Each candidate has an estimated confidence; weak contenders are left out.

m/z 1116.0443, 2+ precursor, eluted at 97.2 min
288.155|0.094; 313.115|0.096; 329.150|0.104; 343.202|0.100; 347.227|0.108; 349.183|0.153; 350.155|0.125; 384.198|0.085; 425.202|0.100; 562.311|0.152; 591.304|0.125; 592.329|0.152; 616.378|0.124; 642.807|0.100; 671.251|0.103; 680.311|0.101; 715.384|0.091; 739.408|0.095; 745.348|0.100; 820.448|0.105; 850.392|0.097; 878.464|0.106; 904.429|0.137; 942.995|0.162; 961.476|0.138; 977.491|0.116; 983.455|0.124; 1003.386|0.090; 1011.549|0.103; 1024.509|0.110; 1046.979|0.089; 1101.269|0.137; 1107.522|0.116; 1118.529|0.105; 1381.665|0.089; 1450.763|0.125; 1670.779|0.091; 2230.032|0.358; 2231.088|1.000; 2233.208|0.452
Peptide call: YNALVMSAFNNDAGFVAALDK
Posterior probability: 90%
Next best: nothing close
Modifications: none; Elemental formula: C100H151N25O31S; Calculated monoisotopic mass: 2230.0729 Da; Error: +0.5 ppm; Cleavages seen: 5 of 20; Measured neutral mass: 2230.074 Da
Peak assignments: 616.378: y6 | 820.448: y8 | 1381.665: y13 | 1670.779: y16 | 977.491: y19++ | 1107.522: prec-NH3++

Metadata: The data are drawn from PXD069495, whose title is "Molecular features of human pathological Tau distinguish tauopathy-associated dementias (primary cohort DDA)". Organism(s): Homo sapiens. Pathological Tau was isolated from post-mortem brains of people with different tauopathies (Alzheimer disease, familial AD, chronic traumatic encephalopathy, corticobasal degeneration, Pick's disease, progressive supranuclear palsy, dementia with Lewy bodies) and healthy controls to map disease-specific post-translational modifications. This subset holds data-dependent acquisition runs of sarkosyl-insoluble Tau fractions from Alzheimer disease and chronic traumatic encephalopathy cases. Protease used: trypsin. Instrument for these spectra: timsTOF Pro.